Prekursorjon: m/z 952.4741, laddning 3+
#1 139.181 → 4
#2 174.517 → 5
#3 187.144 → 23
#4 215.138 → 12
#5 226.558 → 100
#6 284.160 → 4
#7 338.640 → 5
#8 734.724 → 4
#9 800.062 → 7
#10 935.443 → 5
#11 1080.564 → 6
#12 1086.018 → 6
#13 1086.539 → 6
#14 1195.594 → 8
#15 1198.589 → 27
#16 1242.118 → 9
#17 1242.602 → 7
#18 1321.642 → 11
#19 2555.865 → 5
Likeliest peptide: TLSASPGAATC(cam)SVESLKDGLDFTGTITR
ID confidence: low, 60%
Other contenders: something else (low, 40%)
Precursor neutral mass: 2854.400 Da
Interpreted peaks:
187.144 → a2
215.138 → b2
284.160 → b3-H2O
1080.564 → y10
1195.594 → y11
1198.589 → y23^2

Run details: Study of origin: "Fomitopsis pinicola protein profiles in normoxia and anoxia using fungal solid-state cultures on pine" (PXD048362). Origin (species): Fomitopsis pinicola. Protease: trypsin. The spectra were recorded on Orbitrap Exploris 480.